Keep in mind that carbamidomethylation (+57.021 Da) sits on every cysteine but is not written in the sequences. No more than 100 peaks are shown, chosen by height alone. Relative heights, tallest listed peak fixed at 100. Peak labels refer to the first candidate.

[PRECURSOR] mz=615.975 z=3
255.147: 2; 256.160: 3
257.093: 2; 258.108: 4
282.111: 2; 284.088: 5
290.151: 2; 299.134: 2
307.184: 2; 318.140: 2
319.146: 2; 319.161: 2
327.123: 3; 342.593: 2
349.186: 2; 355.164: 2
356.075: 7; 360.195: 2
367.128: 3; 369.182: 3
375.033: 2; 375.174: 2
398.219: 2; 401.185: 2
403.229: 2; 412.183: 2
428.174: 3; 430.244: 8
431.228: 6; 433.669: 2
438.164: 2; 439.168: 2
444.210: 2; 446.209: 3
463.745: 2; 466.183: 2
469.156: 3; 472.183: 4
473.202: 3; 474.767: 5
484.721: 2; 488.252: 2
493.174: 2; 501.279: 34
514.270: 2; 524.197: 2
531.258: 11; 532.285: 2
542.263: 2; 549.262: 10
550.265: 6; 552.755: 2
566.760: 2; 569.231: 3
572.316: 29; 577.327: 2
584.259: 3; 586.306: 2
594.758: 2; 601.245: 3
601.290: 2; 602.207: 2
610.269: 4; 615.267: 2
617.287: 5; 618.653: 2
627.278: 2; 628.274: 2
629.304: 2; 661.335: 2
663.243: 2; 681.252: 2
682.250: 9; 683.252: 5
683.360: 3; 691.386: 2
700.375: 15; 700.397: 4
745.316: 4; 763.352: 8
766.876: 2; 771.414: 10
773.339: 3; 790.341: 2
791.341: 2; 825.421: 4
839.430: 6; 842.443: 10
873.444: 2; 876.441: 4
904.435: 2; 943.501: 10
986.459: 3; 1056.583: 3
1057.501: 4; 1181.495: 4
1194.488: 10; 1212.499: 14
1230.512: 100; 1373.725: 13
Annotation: 430.244 is y4; 501.279 is y5; 572.316 is y6; 700.375 is y7; 771.414 is y8; 842.443 is y9; 943.501 is y10; 1056.583 is y11; 1373.725 is y14; 473.202 is b5; 627.278 is b7; 790.341 is b8; 255.147 is y2-NH3; 683.360 is y7-NH3; 825.421 is y9-NH3; 463.745 is y10-NH3^2; 986.459 is b10-H2O; 1057.501 is b11-H2O; 355.164 is internal QEP; 412.183 is internal QEPG; 431.228 is internal PGYL; 791.341 is b8+i
Matches:
* GSAQEPGYLTAAQAASAPR: 99%
Bond coverage: 10 of 18
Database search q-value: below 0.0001
From protein: TonB-dependent receptor (CCNA_01859, A0A0H3C8C8)
Residues: 248-266
Organism: Caulobacter vibrioides
Neutral mass: 1844.903 Da
Order not shown by the fragments: G1-E5, P6-G7, S16-R19

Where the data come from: Sample: Caulobacter vibrioides NA1000. Experimental condition: strain: NA1000; material: whole cells. Cleavage enzyme: trypsin. Which instrument? timsTOF Pro.